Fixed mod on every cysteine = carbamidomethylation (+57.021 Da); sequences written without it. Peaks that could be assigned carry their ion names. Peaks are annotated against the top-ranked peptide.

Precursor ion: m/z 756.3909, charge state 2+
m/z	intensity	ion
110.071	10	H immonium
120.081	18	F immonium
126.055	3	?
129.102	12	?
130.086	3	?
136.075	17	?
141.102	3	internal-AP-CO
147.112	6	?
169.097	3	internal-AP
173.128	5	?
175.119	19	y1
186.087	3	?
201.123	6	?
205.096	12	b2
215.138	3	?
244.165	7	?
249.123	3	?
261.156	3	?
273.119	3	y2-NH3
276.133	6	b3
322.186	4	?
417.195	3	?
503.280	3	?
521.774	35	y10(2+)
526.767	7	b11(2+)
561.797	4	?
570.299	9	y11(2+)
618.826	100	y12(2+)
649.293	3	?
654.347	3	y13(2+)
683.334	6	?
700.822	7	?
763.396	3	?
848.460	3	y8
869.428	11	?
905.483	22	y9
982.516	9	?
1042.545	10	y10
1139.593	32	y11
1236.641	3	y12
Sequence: FGAPPHGGFALGLDR [0.99]
Modified residues: none
Formula: C70H102N20O18
Bond coverage: 8 of 14
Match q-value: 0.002
Observed mass: 1510.767 Da

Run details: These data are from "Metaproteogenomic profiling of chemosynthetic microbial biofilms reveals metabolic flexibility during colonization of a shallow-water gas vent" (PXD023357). Proteins extracted in Laemmli buffer with DTT, sonication, 95 °C, then urea; SDS-PAGE in-gel tryptic digest; label-free nanoLC-MS/MS on C18 with Q Exactive HF, data-dependent top-20 HCD; X!Tandem search against metagenomes. The sample: organism: microbial mat metagenome (Epsilon- and Gammaproteobacteria); material: filamentous microbial biofilm; setting: shallow-water marine gas vent, about 3 m depth; extract: total protein, Laemmli buffer and urea, in-gel trypsin digest; method: label-free nanoLC-MS/MS, C18, Q Exactive HF, data-dependent acquisition. Enzyme used for proteolysis: trypsin.